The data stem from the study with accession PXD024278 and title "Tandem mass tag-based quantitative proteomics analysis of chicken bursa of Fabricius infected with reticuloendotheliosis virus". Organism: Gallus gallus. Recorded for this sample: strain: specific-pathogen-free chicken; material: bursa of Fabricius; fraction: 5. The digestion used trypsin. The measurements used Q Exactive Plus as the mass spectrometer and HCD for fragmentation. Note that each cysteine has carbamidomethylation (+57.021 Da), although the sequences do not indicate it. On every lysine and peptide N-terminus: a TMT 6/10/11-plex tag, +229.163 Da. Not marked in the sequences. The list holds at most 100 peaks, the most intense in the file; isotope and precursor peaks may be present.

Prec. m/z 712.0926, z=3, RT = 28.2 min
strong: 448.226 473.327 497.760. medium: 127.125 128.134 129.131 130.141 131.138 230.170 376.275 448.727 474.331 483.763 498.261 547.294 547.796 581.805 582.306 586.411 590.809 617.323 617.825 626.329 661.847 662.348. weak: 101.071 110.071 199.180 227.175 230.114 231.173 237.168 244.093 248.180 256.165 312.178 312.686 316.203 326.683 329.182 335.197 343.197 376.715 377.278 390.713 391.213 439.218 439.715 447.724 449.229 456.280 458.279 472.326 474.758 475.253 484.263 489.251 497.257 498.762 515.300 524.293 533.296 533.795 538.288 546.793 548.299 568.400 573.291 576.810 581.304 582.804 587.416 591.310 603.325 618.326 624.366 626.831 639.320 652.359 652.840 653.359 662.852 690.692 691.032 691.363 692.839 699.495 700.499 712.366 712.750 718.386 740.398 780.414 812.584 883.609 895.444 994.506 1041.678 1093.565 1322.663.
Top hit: VEGHQDVVSAALLIPK
Posterior probability: 99%
Modifications: only the fixed ones
Formula: C91[13C]8H166N22[15N]2O27
Error: -0.2 ppm
Explained intensity: 89%
Bonds covered: 14 of 15
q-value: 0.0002
Residues the ladder does not order: V1-E2
Fragment matches:
- y(1), 376.28
- y(2), 473.33
- y(2)++, 237.17
- y(3), 586.41
- y(4), 699.50
- y(5), 812.58
- y(6), 883.61
- y(8), 1041.68
- b(2), 458.28
- b(3), 515.30
- b(4), 652.36
- b(4)++, 326.68
- b(5), 780.41
- b(5)++, 390.71
- b(6), 895.44
- b(6)++, 448.23
- b(7), 994.51
- b(7)++, 497.76
- b(8)++, 547.29
- b(9)++, 590.81
- b(10)++, 626.33
- b(11)++, 661.85
- b(12)++, 718.39
- y(3)-H2O, 568.40
- b(6)-H2O++, 439.22
- b(6)-NH3++, 439.72
- b(7)-NH3++, 489.25
- b(8)-H2O++, 538.29
- b(9)-H2O++, 581.81
- b(10)-H2O++, 617.32
- b(11)-H2O++, 652.84
- a(4), 624.37
- internal LL-CO, 199.18
- internal LL, 227.18
- internal SAA, 230.11
- internal QD, 244.09
- internal AAL, 256.17
- internal VSAA, 329.18
- internal SAAL, 343.20
- Imm-Q, 101.07
- Imm-H, 110.07
- cleaved tag, 230.17
- reporter, 127.13
- reporter, 128.13
- reporter, 129.13
- reporter, 130.14
- reporter, 131.14
- cleaved tag 13C, 231.17
- y(1) 13C, 377.28
- b(5)++ 13C, 391.21
- b(6)++ 13C, 448.73
- b(6)++ 13C2, 449.23
- y(2) 13C, 474.33
- b(7)++ 13C, 498.26
- b(7)++ 13C2, 498.76
- b(8)++ 13C, 547.80
- b(8)++ 13C2, 548.30
- b(9)-H2O++ 13C, 582.31
- b(9)-H2O++ 13C2, 582.80
- y(3) 13C, 587.42
- b(9)++ 13C, 591.31
- b(10)-H2O++ 13C, 617.83
- b(10)-H2O++ 13C2, 618.33
- b(10)++ 13C, 626.83
- b(4) 13C, 653.36
- b(11)++ 13C, 662.35
- b(11)++ 13C2, 662.85
- y(4) 13C, 700.50